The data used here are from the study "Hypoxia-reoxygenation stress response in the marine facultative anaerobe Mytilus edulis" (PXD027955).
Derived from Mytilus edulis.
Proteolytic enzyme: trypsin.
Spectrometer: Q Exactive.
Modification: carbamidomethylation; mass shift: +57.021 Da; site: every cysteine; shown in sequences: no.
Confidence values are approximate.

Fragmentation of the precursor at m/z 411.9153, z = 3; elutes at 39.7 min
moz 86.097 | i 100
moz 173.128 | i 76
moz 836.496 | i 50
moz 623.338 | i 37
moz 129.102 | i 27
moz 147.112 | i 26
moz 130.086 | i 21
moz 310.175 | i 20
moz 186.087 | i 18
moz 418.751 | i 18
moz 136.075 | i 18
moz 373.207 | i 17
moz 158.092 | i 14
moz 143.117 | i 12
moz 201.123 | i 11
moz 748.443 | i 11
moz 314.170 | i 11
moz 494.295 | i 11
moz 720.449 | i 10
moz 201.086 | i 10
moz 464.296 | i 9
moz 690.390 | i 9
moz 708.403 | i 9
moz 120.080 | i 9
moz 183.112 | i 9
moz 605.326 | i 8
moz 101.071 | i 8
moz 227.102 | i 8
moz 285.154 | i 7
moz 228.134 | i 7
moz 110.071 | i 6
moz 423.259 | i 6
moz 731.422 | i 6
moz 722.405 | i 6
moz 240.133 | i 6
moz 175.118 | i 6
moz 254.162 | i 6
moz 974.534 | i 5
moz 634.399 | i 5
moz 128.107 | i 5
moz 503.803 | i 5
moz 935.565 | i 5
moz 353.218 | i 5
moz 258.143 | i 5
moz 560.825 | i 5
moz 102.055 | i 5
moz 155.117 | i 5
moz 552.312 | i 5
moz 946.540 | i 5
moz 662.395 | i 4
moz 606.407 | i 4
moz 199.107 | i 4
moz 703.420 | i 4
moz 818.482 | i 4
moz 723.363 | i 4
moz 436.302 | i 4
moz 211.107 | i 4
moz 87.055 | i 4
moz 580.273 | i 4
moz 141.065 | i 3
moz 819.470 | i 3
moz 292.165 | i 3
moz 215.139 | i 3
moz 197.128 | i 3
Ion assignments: 147.112 is y1 +K, 373.207 is y3 +PE, 836.496 is y7, 418.751 is y7++, 935.565 is y8 +V, 503.803 is y9++ +A, 560.825 is y10++ +N, 228.134 is b2 +IN, 748.443 is b7, 129.102 is y1-H2O, 130.086 is y1-NH3, 258.143 is y2-H2O, 818.482 is y7-H2O, 819.470 is y7-NH3, 552.312 is y10-NH3++, 211.107 is b2-NH3, 731.422 is b7-NH3, 720.449 is a7, 285.154 is int NAV, 464.296 is int PRPI, 690.390 is int PRPIPE, 86.097 is imm. L/I, 87.055 is imm. N, 102.055 is imm. E
Interpretation: INAVPRPIPEK (prob. 99%)
Calculated mass: 1232.7241 Da; Precursor mass error: -0.0 ppm; Bonds covered: 7 of 10; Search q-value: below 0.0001; Source protein: Transmembrane 9 superfamily member (MEDL_48624, A0A8S3TRA1); Location: 423-433; Protein's organism: Mytilus edulis; Order not fixed by the main ion series: P5-P7, P9-E10
Likely interfering peptide: TVEALYK/2 at m/z 412.23, with 201.123 is b2, 310.175 is y2, 423.259 is y3, 494.295 is y4, 623.338 is y5, 722.405 is y6